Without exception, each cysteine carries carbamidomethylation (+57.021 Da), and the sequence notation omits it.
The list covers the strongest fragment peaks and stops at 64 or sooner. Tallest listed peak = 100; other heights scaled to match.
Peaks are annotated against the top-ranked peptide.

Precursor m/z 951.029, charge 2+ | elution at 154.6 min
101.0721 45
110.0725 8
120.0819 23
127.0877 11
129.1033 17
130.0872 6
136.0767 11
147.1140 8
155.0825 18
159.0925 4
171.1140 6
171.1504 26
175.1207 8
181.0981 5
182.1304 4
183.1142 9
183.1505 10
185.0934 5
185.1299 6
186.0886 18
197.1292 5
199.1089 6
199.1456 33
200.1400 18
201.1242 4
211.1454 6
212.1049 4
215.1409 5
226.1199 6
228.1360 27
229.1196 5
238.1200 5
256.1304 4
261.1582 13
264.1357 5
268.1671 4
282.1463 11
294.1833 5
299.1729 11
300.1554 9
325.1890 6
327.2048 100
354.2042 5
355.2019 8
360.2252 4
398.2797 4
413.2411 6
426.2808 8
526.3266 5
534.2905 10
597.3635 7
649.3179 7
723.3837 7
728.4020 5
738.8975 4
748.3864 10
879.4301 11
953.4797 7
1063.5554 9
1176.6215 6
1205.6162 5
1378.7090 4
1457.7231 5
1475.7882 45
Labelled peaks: [(147.1140, "y1 +K"), (261.1582, "y3 +GG"), (360.2252, "y4 +V"), (534.2905, "y6 +SS"), (649.3179, "y7 +D"), (748.3864, "y8 +V"), (879.4301, "y9 +M"), (1063.5554, "y11 +LA"), (1176.6215, "y12 +L"), (1475.7882, "y15 +PTT"), (199.1456, "b2 +VV"), (327.2048, "b3 +Q"), (426.2808, "b4 +V"), (129.1033, "y1-18"), (130.0872, "y1-17"), (171.1504, "a2"), (398.2797, "a4"), (171.1140, "PT-28 internal"), (181.0981, "PT-18 internal"), (185.1299, "LA internal"), (197.1292, "VP internal"), (199.1089, "PT internal"), (200.1400, "VQ-28 internal"), (215.1409, "TL internal"), (228.1360, "VQ internal"), (282.1463, "PTT-18 internal"), (300.1554, "PTT internal"), (325.1890, "QVP internal"), (413.2411, "PTTL internal"), (526.3266, "PTTLL internal"), (597.3635, "PTTLLA internal"), (101.0721, "immonium Q")]
Assignment: VVQVPTTLLAMVDSSVGGK, firm, 99%
Mods: none
Theoretical neutral mass: 1900.0339 Da
Source protein: Pentafunctional AROM polypeptide (ARO1, Q5AME2)
Position in protein: 131-149
Taxon: Candida albicans
Observed mass: 1900.043 Da

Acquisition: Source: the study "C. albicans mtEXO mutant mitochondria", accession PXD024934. Species: Candida albicans. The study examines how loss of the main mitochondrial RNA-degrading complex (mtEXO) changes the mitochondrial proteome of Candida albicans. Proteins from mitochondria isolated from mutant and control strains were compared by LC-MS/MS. Sample details: material: isolated mitochondria; extract: FASP trypsin digest. The digest was prepared with trypsin. Fragmentation was carried out by HCD, with LTQ Orbitrap Elite as the instrument.